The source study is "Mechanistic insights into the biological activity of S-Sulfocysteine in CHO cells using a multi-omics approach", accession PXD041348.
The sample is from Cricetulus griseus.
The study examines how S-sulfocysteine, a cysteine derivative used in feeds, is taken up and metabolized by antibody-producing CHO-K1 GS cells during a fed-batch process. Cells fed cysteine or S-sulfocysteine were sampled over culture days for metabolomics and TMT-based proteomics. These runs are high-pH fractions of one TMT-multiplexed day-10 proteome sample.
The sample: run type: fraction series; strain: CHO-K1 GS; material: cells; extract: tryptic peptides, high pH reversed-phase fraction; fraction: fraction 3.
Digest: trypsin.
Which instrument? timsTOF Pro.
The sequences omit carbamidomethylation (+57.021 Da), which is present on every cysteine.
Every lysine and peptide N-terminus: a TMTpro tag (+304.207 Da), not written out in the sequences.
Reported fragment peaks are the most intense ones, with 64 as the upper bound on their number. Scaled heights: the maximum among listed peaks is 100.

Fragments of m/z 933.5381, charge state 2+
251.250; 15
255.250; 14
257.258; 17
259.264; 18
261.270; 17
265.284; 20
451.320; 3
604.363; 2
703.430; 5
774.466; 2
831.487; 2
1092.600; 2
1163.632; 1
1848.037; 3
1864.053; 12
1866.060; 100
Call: DLAVAGPEMQVK
How sure: 90%
Precursor error: +2.1 ppm
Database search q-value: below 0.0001
Measured neutral mass: 1865.062 Da
Ion assignments:
251.250; 15 n/a
255.250; 14 n/a
257.258; 17 n/a
259.264; 18 n/a
261.270; 17 n/a
265.284; 20 n/a
451.320; 3 y1
604.363; 2 b3
703.430; 5 b4
774.466; 2 b5
831.487; 2 b6
1092.600; 2 y7
1163.632; 1 y8
1848.037; 3 n/a
1864.053; 12 n/a
1866.060; 100 precursor